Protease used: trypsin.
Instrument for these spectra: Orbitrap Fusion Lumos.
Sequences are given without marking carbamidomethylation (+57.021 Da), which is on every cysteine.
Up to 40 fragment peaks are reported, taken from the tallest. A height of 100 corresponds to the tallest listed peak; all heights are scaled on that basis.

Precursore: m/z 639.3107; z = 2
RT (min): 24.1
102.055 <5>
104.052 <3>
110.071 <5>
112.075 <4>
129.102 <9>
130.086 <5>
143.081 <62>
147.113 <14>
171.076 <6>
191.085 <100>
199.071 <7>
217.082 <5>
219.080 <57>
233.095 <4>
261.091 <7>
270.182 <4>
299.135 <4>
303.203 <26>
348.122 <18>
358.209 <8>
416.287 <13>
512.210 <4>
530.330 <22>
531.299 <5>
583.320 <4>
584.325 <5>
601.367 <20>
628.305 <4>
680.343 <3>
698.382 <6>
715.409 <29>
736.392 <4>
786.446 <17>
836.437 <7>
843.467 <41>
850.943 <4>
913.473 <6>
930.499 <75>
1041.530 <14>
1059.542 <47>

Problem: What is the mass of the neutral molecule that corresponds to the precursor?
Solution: 1276.607 Da, i.e. (m/z − 1.00728) × 2.

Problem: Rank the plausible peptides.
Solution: SMESGANANLK(+27.99)K
Confidence in the match: 90%
Alternatives: -

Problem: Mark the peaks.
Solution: 147.113 y1, 303.203 y2, 416.287 y3, 530.330 y4, 601.367 y5, 715.409 y6, 358.209 y6^2, 786.446 y7, 843.467 y8, 930.499 y9, 1059.542 y10, 219.080 b2, 348.122 b3, 129.102 y1-18, 130.086 y1-17, 698.382 y6-17, 913.473 y9-17, 1041.530 y10-18, 191.085 a2, 199.071 internal ES-18, 217.082 internal ES, 233.095 internal ME-28, 261.091 internal ME, 270.182 internal LK(+27.99), 102.055 imm(E), 104.052 imm(M)

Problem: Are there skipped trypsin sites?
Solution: Count: 0.

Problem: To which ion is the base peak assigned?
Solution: The annotation at m/z 191.085 is a2, which stands for the first 2 residues (SM), charge 1+, minus CO.